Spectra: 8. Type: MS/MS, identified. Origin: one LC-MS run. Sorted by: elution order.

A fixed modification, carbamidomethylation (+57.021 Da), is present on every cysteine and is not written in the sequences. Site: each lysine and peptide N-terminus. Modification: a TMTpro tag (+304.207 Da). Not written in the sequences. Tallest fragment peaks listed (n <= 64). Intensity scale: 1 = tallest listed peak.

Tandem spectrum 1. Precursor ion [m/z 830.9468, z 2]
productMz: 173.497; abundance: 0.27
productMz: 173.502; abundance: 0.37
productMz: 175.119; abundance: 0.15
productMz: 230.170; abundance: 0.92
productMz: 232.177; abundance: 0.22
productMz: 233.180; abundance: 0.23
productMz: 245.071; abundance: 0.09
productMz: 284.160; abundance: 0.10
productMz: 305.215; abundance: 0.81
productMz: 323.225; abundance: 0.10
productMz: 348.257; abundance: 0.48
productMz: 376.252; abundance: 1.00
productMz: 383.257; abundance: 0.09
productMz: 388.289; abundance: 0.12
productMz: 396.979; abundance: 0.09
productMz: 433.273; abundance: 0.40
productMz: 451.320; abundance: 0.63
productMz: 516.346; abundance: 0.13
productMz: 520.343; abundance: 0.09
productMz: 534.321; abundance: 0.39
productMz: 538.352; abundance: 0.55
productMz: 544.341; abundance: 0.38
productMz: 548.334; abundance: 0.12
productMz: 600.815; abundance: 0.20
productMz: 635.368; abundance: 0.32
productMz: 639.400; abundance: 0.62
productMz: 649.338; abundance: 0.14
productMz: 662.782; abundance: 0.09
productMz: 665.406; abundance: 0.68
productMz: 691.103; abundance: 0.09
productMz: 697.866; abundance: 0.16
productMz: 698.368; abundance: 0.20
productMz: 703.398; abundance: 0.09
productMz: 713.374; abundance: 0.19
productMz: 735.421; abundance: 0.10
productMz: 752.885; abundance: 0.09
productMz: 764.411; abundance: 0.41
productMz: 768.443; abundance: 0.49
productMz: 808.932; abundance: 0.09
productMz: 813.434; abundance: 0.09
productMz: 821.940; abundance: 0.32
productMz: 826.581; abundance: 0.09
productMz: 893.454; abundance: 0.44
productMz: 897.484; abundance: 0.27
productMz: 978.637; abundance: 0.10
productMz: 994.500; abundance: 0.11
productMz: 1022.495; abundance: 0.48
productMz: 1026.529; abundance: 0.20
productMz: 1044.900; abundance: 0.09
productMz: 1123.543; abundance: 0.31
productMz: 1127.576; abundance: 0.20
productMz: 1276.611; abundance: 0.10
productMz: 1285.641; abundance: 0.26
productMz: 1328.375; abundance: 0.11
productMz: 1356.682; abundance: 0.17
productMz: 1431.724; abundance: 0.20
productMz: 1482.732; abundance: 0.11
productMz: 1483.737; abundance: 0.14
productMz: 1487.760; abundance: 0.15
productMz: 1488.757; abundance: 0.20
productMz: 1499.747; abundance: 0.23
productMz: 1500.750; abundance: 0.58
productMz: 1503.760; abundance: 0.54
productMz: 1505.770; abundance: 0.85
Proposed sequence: AGTTEEETSK - almost certain
Modifications: only the fixed ones | Matched intensity: 49% | Order not shown by the fragments: none
Annotated peaks:
- 451.320: y1 +K
- 538.352: y2 +S
- 639.400: y3 +T
- 768.443: y4 +E
- 897.484: y5 +E
- 1026.529: y6 +E
- 1127.576: y7 +T
- 1285.641: y9 +GT
- 376.252: b1 +A
- 433.273: b2 +G
- 534.321: b3 +T
- 635.368: b4 +T
- 764.411: b5 +E
- 893.454: b6 +E
- 1022.495: b7 +E
- 1123.543: b8 +T
- 520.343: y2-H2O
- 348.257: a1
- 994.500: a7
- 821.940: precursor-H2O++
- 305.215: intact tag

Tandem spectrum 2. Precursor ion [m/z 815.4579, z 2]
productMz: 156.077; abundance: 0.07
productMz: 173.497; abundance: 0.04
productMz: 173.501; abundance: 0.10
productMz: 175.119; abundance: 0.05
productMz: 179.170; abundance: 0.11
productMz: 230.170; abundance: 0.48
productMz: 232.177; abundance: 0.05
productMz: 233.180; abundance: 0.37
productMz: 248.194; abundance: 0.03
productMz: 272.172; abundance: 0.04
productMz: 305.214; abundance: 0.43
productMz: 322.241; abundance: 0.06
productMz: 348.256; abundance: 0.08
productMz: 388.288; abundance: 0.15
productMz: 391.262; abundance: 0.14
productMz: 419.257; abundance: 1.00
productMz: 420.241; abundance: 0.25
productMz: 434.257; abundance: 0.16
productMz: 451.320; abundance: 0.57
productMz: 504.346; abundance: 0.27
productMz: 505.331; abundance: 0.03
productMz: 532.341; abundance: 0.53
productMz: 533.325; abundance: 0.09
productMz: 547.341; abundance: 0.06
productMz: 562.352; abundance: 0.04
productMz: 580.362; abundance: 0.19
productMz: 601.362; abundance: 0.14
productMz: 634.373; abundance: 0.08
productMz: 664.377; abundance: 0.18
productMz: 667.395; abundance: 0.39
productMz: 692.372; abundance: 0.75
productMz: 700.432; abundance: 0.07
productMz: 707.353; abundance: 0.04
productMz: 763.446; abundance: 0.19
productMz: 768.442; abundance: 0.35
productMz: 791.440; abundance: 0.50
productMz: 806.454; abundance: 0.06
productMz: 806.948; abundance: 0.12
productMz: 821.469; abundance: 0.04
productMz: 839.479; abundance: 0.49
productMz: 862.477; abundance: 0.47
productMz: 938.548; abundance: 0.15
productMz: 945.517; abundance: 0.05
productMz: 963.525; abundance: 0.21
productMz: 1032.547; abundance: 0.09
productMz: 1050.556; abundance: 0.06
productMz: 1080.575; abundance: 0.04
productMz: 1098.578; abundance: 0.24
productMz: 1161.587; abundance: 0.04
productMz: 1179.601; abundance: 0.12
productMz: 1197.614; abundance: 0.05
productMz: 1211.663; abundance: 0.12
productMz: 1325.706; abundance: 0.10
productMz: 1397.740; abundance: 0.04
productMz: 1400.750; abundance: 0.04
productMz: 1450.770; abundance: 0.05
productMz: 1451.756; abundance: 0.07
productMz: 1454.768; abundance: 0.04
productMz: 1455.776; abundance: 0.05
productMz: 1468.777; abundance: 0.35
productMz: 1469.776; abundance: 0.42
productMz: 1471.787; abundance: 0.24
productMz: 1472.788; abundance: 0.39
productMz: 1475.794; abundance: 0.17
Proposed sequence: NICVATSEK - almost certain
Modifications: only the fixed ones | Matched intensity: 65% | Order not shown by the fragments: none
Annotated peaks:
- 451.320: y1 +K
- 580.362: y2 +E
- 667.395: y3 +S
- 768.442: y4 +T
- 839.479: y5 +A
- 420.241: y5++
- 938.548: y6 +V
- 1098.578: y7 +C
- 1211.663: y8 +I
- 419.257: b1 +N
- 532.341: b2 +I
- 692.372: b3 +C
- 791.440: b4 +V
- 862.477: b5 +A
- 963.525: b6 +T
- 1050.556: b7 +S
- 1179.601: b8 +E
- 562.352: y2-H2O
- 821.469: y5-H2O
- 1080.575: y7-H2O
- 945.517: b6-H2O
- 1032.547: b7-H2O
- 1161.587: b8-H2O
- 391.262: a1
- 504.346: a2
- 664.377: a3
- 763.446: a4
- 806.454: precursor-H2O++
- 806.948: precursor-NH3++
- 305.214: intact tag

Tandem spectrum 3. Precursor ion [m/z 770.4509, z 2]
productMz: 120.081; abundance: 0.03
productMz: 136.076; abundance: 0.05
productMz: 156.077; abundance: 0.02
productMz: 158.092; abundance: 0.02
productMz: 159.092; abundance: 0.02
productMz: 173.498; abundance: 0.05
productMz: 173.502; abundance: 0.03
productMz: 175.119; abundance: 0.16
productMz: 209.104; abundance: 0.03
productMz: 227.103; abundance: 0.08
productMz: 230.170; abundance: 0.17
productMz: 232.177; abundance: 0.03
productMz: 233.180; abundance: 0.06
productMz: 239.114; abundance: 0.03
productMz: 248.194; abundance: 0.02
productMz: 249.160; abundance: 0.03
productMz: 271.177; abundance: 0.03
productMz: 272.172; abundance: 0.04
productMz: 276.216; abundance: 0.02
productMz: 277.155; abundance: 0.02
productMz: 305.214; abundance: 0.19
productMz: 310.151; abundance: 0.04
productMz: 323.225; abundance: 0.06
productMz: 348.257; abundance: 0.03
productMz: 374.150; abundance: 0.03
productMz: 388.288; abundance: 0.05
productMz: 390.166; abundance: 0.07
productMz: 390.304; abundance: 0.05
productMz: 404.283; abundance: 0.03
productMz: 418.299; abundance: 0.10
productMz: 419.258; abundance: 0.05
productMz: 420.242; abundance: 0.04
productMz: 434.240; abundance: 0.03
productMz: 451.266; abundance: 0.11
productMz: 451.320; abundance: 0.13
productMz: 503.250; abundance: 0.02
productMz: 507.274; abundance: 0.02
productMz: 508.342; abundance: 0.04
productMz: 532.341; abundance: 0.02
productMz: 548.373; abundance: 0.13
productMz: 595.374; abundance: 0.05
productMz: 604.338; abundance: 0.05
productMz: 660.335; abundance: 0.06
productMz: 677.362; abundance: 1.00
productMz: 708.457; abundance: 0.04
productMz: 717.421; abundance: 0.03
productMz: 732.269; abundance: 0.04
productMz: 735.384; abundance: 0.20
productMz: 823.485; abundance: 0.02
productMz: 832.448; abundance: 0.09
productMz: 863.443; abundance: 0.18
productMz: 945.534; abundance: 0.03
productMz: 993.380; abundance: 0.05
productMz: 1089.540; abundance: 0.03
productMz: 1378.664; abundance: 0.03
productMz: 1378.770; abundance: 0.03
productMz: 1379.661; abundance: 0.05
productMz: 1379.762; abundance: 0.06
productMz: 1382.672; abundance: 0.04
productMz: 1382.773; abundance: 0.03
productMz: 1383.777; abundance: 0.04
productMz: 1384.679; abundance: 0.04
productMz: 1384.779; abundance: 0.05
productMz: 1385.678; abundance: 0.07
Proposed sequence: NGQLDLSGK - highly likely
Modifications: only the fixed ones | Matched intensity: 16% | Order not shown by the fragments: G2-Q3
Annotated peaks:
- 451.320: y1 +K
- 508.342: y2 +G
- 595.374: y3 +S
- 708.457: y4 +L
- 823.485: y5 +D
- 419.258: b1 +N
- 604.338: b3 +GQ
- 717.421: b4 +L
- 832.448: b5 +D
- 945.534: b6 +L
- 305.214: intact tag

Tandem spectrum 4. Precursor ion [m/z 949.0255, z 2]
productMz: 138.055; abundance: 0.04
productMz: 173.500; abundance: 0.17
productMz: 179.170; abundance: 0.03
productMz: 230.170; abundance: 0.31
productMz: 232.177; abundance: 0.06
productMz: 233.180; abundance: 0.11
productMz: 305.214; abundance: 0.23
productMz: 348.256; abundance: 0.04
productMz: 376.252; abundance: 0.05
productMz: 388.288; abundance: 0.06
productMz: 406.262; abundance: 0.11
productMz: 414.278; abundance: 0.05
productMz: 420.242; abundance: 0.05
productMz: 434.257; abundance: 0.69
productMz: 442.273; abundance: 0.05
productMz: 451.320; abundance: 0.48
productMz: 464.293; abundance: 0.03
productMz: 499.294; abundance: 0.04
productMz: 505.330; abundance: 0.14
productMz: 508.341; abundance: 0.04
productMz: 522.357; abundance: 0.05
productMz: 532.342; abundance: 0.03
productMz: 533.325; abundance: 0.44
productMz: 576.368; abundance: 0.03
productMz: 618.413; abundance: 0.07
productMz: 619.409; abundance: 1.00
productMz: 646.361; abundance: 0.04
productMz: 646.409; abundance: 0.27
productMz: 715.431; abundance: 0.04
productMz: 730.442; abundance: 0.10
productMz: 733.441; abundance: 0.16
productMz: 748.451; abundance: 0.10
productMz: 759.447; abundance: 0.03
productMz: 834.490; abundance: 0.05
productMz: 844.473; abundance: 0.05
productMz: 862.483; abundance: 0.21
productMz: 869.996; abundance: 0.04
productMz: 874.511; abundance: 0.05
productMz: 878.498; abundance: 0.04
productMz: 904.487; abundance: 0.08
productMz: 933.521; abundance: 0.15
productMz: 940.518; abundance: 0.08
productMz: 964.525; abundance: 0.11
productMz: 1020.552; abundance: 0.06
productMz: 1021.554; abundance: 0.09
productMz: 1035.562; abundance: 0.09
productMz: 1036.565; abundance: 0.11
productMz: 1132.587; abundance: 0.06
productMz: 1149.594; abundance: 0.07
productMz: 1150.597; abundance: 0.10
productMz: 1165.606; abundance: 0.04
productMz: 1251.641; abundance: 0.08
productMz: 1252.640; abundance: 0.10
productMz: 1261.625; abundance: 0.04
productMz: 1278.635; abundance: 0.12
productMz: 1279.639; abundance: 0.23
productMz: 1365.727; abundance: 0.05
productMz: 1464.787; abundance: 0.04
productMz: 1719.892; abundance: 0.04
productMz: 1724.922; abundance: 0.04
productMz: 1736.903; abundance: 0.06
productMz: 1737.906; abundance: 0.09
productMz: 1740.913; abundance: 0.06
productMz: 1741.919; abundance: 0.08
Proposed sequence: EVLSEASEEPAK - almost certain
Modifications: only the fixed ones | Matched intensity: 67% | Order not shown by the fragments: none
Annotated peaks:
- 451.320: y1 +K
- 522.357: y2 +A
- 619.409: y3 +P
- 748.451: y4 +E
- 964.525: y6 +SE
- 1035.562: y7 +A
- 1251.641: y9 +SE
- 434.257: b1 +E
- 533.325: b2 +V
- 646.409: b3 +L
- 733.441: b4 +S
- 862.483: b5 +E
- 933.521: b6 +A
- 1020.552: b7 +S
- 1149.594: b8 +E
- 1278.635: b9 +E
- 730.442: y4-H2O
- 715.431: b4-H2O
- 844.473: b5-H2O
- 406.262: a1
- 505.330: a2
- 618.413: a3
- 834.490: a5
- 940.518: precursor-NH3++
- 305.214: intact tag
- 1036.565: y7 iso1
- 1252.640: y9 iso1

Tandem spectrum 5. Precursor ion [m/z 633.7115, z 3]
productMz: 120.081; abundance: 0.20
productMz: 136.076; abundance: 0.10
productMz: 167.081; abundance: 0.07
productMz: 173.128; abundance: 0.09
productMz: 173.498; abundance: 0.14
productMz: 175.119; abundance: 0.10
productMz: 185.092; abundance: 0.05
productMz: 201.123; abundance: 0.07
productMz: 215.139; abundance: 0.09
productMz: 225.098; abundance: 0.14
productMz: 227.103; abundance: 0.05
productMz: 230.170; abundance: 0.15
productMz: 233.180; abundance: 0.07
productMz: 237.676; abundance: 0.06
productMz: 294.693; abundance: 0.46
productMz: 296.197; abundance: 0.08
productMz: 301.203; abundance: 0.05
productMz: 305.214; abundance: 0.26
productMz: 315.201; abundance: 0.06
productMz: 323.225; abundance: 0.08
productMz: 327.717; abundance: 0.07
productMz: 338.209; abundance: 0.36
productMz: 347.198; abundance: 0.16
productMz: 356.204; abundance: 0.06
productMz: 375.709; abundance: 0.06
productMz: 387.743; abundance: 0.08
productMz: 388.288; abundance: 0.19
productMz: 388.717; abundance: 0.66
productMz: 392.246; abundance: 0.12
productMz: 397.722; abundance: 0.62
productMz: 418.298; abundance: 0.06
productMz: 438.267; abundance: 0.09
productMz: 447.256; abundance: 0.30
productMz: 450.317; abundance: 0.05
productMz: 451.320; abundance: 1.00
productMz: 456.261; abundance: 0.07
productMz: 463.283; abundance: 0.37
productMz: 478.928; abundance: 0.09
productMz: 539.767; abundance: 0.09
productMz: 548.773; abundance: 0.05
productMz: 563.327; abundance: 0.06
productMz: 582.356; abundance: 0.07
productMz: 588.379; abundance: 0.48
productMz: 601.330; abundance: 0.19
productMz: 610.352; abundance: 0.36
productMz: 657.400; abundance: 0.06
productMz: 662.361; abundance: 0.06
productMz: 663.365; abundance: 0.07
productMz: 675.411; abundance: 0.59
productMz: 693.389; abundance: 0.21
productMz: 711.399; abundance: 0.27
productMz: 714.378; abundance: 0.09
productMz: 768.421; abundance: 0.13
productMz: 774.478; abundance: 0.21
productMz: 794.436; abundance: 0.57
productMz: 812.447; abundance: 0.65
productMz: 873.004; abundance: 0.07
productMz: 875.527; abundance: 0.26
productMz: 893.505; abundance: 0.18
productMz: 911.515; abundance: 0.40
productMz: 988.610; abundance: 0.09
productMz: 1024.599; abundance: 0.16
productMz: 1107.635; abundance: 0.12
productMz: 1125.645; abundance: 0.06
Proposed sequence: SAFTTVLTVSHK - almost certain
Modifications: only the fixed ones | Matched intensity: 66% | Order not shown by the fragments: none
Annotated peaks:
- 451.320: y1 +K
- 588.379: y2 +H
- 294.693: y2++
- 675.411: y3 +S
- 338.209: y3++
- 774.478: y4 +V
- 387.743: y4++
- 875.527: y5 +T
- 438.267: y5++
- 988.610: y6 +L
- 392.246: b1 +S
- 463.283: b2 +A
- 610.352: b3 +F
- 711.399: b4 +T
- 812.447: b5 +T
- 911.515: b6 +V
- 1024.599: b7 +L
- 1125.645: b8 +T
- 657.400: y3-H2O
- 693.389: b4-H2O
- 794.436: b5-H2O
- 893.505: b6-H2O
- 1107.635: b8-H2O
- 582.356: a3
- 173.128: int TV-CO
- 201.123: int TV
- 215.139: int LT
- 225.098: int SH
- 120.081: F immonium
- 305.214: intact tag

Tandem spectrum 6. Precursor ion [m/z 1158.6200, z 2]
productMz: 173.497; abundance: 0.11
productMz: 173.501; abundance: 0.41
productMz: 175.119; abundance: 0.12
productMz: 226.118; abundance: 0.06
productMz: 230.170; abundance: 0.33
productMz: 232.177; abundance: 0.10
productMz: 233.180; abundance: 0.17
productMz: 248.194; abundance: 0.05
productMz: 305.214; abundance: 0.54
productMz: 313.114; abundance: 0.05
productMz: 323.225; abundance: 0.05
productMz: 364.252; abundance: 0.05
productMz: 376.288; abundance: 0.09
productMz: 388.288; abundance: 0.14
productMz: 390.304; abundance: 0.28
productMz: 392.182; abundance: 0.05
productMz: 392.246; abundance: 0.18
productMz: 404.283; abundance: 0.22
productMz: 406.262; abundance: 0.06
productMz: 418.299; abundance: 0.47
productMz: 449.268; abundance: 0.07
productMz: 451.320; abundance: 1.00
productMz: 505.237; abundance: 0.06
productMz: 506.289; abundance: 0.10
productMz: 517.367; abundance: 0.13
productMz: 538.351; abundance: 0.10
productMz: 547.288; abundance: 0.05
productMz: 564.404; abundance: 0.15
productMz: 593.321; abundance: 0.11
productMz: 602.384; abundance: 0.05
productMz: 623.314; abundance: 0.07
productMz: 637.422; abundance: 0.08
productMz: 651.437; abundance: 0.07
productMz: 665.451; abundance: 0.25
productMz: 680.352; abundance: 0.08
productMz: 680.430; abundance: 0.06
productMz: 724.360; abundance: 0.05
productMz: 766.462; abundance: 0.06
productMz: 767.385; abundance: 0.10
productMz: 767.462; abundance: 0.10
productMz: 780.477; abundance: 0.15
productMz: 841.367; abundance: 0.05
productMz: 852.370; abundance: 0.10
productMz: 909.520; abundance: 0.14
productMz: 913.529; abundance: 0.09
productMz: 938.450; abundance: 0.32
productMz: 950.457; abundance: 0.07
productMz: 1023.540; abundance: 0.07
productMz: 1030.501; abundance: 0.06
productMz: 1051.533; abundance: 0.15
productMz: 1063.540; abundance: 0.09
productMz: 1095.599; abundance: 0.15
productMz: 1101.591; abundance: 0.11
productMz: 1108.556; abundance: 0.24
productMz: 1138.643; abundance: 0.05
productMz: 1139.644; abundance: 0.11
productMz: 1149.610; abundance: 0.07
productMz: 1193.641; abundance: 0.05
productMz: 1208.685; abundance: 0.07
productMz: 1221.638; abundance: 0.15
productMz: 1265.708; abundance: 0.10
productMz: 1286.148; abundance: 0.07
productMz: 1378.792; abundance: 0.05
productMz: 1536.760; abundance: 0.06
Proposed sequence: SGGSSSGNLGLWEDTLK - almost certain
Modifications: only the fixed ones | Matched intensity: 50% | Order not shown by the fragments: G7-N8
Annotated peaks:
- 451.320: y1 +K
- 564.404: y2 +L
- 665.451: y3 +T
- 780.477: y4 +D
- 909.520: y5 +E
- 1095.599: y6 +W
- 1208.685: y7 +L
- 1265.708: y8 +G
- 1378.792: y9 +L
- 392.246: b1 +S
- 449.268: b2 +G
- 506.289: b3 +G
- 593.321: b4 +S
- 680.352: b5 +S
- 767.385: b6 +S
- 938.450: b8 +GN
- 1051.533: b9 +L
- 1108.556: b10 +G
- 1221.638: b11 +L
- 1536.760: b13 +WE
- 364.252: a1
- 1023.540: a9
- 1193.641: a11
- 1149.610: precursor-H2O++
- 305.214: intact tag

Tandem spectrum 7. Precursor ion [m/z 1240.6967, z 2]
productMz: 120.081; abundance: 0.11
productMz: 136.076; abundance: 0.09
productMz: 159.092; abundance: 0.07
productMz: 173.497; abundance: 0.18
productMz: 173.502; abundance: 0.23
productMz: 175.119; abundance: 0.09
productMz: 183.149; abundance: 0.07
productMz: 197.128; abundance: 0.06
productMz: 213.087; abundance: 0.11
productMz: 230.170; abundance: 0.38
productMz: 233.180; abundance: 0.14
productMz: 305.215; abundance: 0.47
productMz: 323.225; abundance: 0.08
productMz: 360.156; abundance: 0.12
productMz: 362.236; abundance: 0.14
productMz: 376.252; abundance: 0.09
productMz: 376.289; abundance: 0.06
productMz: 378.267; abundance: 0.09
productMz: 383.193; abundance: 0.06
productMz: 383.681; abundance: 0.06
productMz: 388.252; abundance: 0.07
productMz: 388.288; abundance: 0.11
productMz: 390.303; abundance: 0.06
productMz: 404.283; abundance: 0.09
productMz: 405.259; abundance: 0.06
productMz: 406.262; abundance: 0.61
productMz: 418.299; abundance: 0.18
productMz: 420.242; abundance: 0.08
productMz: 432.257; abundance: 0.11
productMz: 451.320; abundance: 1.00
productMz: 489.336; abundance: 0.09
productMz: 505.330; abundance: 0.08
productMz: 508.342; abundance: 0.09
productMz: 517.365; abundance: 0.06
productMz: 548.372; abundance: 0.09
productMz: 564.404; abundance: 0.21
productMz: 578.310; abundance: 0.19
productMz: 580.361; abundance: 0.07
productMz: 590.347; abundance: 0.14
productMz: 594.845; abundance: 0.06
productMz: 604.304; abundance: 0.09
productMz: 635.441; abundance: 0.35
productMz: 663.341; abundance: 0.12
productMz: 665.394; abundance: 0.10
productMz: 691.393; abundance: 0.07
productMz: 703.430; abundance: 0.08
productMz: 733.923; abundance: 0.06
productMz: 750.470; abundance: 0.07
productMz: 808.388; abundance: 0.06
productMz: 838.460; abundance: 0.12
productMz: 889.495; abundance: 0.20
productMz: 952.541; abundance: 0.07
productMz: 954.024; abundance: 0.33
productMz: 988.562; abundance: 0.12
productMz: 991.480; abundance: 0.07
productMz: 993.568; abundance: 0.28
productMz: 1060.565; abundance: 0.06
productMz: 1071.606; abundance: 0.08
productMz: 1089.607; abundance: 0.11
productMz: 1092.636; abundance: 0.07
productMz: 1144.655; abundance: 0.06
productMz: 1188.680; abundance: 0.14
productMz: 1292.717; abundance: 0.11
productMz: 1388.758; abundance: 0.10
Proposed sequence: TPSLGEVTVAEVGWDALK - almost certain
Modifications: only the fixed ones | Matched intensity: 47% | Order not shown by the fragments: P2-S3, G5-E6, A10-E11, G13-W14
Annotated peaks:
- 451.320: y1 +K
- 564.404: y2 +L
- 635.441: y3 +A
- 750.470: y4 +D
- 993.568: y6 +GW
- 1092.636: y7 +V
- 1292.717: y9 +AE
- 406.262: b1 +T
- 590.347: b3 +PS
- 703.430: b4 +L
- 889.495: b6 +GE
- 988.562: b7 +V
- 1089.607: b8 +T
- 1188.680: b9 +V
- 1388.758: b11 +AE
- 1071.606: b8-H2O
- 378.267: a1
- 159.092: W immonium
- 305.215: intact tag

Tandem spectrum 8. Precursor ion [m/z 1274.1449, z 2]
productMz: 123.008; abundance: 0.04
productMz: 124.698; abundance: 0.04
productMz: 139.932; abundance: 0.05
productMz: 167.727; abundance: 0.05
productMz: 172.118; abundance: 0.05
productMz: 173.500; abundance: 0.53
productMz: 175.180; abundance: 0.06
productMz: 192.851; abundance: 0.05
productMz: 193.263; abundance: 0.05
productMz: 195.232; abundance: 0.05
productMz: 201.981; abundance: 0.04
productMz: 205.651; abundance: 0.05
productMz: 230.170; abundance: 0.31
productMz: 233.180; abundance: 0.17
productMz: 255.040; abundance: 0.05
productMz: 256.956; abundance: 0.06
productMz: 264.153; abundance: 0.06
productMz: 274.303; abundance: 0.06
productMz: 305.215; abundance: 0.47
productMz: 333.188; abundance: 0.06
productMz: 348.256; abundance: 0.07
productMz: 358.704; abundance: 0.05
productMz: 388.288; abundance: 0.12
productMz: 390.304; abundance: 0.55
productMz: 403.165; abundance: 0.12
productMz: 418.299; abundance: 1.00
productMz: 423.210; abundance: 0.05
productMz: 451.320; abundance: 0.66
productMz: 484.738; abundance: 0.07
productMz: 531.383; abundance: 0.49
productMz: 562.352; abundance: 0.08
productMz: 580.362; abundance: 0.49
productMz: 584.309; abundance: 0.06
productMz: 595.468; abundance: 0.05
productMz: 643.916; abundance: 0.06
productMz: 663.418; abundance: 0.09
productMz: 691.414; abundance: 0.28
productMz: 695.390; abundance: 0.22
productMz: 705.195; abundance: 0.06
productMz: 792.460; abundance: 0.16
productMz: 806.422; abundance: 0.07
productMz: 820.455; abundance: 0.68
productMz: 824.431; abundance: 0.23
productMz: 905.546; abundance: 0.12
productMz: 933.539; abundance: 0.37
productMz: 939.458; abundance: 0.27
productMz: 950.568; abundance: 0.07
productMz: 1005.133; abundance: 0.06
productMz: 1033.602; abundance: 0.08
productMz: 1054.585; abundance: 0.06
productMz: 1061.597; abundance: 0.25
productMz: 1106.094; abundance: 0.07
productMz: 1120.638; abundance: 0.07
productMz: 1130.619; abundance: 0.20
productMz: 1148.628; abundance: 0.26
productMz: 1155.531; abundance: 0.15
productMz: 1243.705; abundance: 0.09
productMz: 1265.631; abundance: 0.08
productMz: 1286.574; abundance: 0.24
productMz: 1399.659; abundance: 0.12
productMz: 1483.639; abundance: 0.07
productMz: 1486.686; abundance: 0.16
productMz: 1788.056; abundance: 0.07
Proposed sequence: LLCELQSIMSEDEDEK - almost certain
Modifications: only the fixed ones | Matched intensity: 74% | Order not shown by the fragments: S10-E11
Annotated peaks:
- 451.320: y1 +K
- 580.362: y2 +E
- 695.390: y3 +D
- 824.431: y4 +E
- 939.458: y5 +D
- 1155.531: y7 +SE
- 1286.574: y8 +M
- 1399.659: y9 +I
- 1486.686: y10 +S
- 418.299: b1 +L
- 531.383: b2 +L
- 691.414: b3 +C
- 820.455: b4 +E
- 933.539: b5 +L
- 1061.597: b6 +Q
- 1148.628: b7 +S
- 562.352: y2-H2O
- 806.422: y4-H2O
- 1130.619: b7-H2O
- 1243.705: b8-H2O
- 390.304: a1
- 663.418: a3
- 792.460: a4
- 905.546: a5
- 1033.602: a6
- 1120.638: a7
- 1265.631: precursor-NH3++
- 403.165: int LCE
- 305.215: intact tag

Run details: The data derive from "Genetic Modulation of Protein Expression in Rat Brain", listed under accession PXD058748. Organism(s): Rattus norvegicus. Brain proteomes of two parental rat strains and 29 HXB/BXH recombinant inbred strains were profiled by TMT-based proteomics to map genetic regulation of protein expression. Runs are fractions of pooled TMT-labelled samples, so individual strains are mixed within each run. Sample conditions: material: whole brain. The protease used was trypsin. Instrument used: Orbitrap Fusion. Fragmentation used: HCD.